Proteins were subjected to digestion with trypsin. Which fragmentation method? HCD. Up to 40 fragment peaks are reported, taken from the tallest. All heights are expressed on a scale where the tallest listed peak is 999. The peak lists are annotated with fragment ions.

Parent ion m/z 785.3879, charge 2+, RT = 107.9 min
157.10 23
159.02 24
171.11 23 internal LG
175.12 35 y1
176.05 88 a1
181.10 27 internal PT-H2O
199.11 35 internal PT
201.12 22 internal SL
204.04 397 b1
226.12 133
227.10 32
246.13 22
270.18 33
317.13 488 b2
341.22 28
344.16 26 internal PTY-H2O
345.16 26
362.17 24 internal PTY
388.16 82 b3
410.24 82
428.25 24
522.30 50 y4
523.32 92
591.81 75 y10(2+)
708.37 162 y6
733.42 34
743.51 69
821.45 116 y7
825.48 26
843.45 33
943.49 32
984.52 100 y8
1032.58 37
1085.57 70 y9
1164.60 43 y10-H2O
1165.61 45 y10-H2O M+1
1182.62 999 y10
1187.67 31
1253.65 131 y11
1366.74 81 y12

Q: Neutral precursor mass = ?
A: 1568.761 Da. Working: subtract the proton mass 1.00728 from the m/z, then multiply by 2.

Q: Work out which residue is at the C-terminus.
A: Arginine (R).

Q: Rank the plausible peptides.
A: (carb)-C(cam)LAPTYLGEFSLR (confidence 99%)

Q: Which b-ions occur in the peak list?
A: b1, b2 and b3.

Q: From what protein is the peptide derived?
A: Deoxyhypusine synthase (DHPS, P49366), residues 142 to 154.